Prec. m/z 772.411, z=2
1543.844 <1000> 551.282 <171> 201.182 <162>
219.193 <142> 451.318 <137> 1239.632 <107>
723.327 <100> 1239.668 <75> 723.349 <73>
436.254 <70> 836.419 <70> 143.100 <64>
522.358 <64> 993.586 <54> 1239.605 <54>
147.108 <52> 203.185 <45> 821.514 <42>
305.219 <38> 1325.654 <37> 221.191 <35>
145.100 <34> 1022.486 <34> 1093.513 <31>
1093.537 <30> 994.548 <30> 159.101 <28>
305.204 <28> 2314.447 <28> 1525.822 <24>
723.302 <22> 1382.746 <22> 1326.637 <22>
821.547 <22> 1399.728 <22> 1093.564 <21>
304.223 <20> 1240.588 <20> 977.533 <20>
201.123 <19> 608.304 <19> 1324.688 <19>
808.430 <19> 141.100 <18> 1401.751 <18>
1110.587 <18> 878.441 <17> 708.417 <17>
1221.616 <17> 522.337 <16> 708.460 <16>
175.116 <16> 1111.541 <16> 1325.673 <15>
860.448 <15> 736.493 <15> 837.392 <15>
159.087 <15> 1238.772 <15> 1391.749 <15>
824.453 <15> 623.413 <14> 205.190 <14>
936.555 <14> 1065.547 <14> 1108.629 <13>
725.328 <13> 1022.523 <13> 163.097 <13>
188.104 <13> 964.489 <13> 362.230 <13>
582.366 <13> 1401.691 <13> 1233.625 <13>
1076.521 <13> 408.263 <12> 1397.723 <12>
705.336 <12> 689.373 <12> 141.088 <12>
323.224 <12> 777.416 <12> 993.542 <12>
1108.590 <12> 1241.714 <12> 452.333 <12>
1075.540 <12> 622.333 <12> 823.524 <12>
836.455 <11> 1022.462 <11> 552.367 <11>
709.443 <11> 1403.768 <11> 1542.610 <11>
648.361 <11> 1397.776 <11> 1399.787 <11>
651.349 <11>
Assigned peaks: 451.318 -> y1 | 522.358 -> y2 | 821.514 -> y4 | 936.555 -> y5 | 993.586 -> y6 | 1108.590 -> y7 | 436.254 -> b1 | 551.282 -> b2 | 608.304 -> b3 | 723.327 -> b4 | 836.419 -> b5 | 1022.486 -> b6 | 1093.537 -> b7 | 1075.540 -> b7-18 | 408.263 -> a1 | 1543.844 -> p
Proposed peptides: {"(+304.21)-MDGDLWAK(+304.21)": "99%"}
Formula: C55[13C]14H110N16[15N]2O19S | Monoisotopic mass: 1542.8326 Da | Share of listed intensity explained: 47% | Backbone bonds with an ion: 7 of 7 | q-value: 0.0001

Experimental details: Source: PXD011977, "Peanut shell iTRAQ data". Biological source: Arachis hypogaea. Sample conditions: run type: fraction series; material: shell; extract: high-pH reversed-phase peptide fraction; itraq channels: mixed treatment conditions. Proteins were digested with trypsin. MS/MS acquired on TripleTOF 5600.